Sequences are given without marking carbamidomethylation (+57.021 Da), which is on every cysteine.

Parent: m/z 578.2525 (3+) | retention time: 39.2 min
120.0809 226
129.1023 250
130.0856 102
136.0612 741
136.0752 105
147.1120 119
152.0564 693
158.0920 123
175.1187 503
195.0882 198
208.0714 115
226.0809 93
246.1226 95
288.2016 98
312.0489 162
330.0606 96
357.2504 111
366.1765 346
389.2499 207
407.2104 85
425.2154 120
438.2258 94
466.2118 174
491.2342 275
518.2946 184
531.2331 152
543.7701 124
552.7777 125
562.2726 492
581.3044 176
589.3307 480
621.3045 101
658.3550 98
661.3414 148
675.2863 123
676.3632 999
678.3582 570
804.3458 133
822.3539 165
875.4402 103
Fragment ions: 175.1187 = y1 +R | 288.2016 = y2 +L | 389.2499 = y3 +T | 518.2946 = y4 +E | 589.3307 = y5 +A | 676.3632 = y6 +S | 407.2104 = y7++ +H | 552.7777 = y10++ +GSF | 621.3045 = y11++ +H | 226.0809 = b2 +(pyro)-QN | 158.0920 = y1-NH3 | 658.3550 = y6-H2O | 543.7701 = y10-H2O++ | 208.0714 = b2-H2O | 531.2331 = b5-H3PO4 | 675.2863 = b7-H3PO4 | 822.3539 = b8-H3PO4 | 195.0882 = internal HG | 120.0809 = imm(F)
Peptide candidates:
1. (pyro)-QNS(ph)VHGSFHSAETLR	0.95
Modified residues: cyclisation to pyroglutamate on the N-terminus and phosphorylation on S3
Chemical formula: C70H106N23O27P
Calculated mass: 1731.7366 Da
Mass error: -0.5 ppm
Bond coverage: 10 of 14

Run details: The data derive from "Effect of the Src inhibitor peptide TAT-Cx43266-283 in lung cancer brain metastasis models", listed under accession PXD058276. Taxon: Mus musculus. Sample details: extract: phosphopeptides (titanium dioxide enrichment). Peptides were produced with trypsin as the protease. Instrument: Q Exactive.